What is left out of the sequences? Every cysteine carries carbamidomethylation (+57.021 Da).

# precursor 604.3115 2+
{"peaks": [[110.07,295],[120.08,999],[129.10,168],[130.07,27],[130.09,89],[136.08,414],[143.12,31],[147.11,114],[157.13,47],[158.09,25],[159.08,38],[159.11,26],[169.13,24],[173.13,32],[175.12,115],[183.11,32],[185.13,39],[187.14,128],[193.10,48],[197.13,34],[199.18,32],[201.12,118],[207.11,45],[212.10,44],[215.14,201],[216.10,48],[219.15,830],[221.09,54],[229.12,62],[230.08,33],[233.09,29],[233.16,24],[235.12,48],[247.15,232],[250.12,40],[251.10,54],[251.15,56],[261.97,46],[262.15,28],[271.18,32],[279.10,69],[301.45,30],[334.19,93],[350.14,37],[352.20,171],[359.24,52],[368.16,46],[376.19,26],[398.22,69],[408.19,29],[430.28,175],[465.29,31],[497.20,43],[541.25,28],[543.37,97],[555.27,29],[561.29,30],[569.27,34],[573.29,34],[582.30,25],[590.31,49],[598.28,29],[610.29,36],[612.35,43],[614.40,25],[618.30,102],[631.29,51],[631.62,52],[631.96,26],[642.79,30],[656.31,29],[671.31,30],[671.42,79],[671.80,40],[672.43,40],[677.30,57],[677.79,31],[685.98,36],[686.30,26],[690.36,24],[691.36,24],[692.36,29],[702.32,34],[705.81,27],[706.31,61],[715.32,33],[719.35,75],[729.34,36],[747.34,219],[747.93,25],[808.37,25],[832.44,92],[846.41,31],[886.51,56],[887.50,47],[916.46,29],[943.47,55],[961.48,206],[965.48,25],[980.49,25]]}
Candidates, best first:
- FVEGYFIHPV | 99%
Calculated monoisotopic mass: 1206.6073 Da
Mass error: +0.9 ppm
Cleavages seen: 6 of 9
Protein's organism: Danio rerio
Observed mass: 1206.608 Da
Termini: one end was not made by the enzyme
Fragment assignments: 110.07: immonium H | 120.08: immonium F | 136.08: immonium Y | 193.10: int. GY-CO | 197.13: y2-H2O | 201.12: int. VE-CO | 215.14: y2 | 219.15: a2 | 221.09: int. GY | 229.12: int. VE | 247.15: b2 | 251.15: int. IH | 334.19: y3-H2O | 350.14: int. EGY | 352.20: y3 | 368.16: int. GYF | 376.19: b3 | 398.22: int. FIH | 465.29: y4 | 497.20: int. EGYF | 612.35: y5 | 832.44: y7 | 943.47: y8-H2O | 961.48: y8

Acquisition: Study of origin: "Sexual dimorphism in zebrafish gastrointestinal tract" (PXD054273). Biological source: Danio rerio. Sample conditions: material: gastrointestinal tract. The peptides come from proteins digested with trypsin. Instrument: Q Exactive HF; fragmentation: HCD.